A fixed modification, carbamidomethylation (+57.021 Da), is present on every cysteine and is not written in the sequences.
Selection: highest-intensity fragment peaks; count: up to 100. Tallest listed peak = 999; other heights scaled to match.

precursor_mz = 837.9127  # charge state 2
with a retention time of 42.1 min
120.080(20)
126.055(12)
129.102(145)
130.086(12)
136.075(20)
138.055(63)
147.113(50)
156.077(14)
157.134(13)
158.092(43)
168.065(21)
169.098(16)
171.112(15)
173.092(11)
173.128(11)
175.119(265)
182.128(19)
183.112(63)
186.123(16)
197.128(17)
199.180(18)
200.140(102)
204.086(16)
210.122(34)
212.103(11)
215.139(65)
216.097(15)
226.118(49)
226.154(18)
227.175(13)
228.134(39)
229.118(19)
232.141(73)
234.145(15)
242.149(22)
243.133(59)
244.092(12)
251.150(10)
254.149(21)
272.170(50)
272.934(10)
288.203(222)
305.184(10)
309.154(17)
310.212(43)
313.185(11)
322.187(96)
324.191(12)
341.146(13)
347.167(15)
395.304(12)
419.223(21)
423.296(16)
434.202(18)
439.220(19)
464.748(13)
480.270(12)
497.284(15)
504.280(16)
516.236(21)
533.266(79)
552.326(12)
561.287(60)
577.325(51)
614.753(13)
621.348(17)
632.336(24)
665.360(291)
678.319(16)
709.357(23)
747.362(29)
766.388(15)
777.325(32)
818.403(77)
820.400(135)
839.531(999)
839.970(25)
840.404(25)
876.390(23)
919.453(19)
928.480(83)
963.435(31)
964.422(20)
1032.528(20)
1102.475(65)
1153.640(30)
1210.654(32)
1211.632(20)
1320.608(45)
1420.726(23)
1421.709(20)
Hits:
  QVIDCQLADVNNTGK - probable
Error: +3.9 ppm
Explained intensity: 15%
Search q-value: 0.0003
Species: Ovis aries
Observed mass: 1673.811 Da
Stretches of unproven order: Q1-V2, I3-L7, T13-G14
Identified fragments: 129.102 [y1-H2O], 130.086 [y1-NH3], 147.113 [y1], 186.123 [y2-H2O], 200.140 [a2], 210.122 [b2-H2O], 228.134 [b2], 305.184 [y3], 324.191 [b3-NH3], 419.223 [y4], 439.220 [b4-NH3], 516.236 [y5-NH3], 533.266 [y5], 632.336 [y6], 747.362 [y7], 818.403 [y8]

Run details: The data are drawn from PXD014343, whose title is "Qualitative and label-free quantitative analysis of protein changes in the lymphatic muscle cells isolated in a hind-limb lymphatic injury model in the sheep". The biological source of the sample is Ovis aries. Conditions of this sample: material: primary lymphatic muscle cells (cultured); medium: DMEM high glucose with 10% fetal bovine serum; pooling: cells pooled from three sheep by leg of origin. The protease here was trypsin. Data were collected on Q Exactive.